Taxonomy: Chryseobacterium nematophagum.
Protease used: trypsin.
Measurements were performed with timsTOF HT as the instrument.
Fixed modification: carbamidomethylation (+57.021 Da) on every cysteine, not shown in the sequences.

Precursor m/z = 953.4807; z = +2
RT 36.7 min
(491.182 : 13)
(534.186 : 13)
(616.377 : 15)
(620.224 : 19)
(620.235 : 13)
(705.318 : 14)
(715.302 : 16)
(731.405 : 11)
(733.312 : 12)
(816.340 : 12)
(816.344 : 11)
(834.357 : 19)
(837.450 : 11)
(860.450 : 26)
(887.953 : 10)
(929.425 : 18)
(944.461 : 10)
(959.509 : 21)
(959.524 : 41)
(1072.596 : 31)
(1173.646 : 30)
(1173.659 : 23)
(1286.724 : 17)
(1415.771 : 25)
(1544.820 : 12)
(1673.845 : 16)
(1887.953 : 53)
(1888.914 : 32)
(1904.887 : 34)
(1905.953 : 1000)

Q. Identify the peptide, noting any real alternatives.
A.
1. MTEEELTLVEDKVNQK	99%

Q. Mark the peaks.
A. 491.182 [b4] | 616.377 [y5] | 620.224 [b5] | 715.302 [b6-H2O] | 731.405 [y6] | 733.312 [b6] | 816.344 [b7-H2O] | 834.357 [b7] | 860.450 [y7] | 887.953 [y15²⁺] | 929.425 [b8-H2O] | 944.461 [precursor-H2O²⁺] | 959.509 [y8] | 1072.596 [y9] | 1173.646 [y10] | 1286.724 [y11] | 1415.771 [y12] | 1544.820 [y13] | 1673.845 [y14] | 1905.953 [precursor]

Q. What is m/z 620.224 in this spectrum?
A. The signal at m/z 620.224 corresponds to b5, namely the first 5 residues (MTEEE), charge 1+.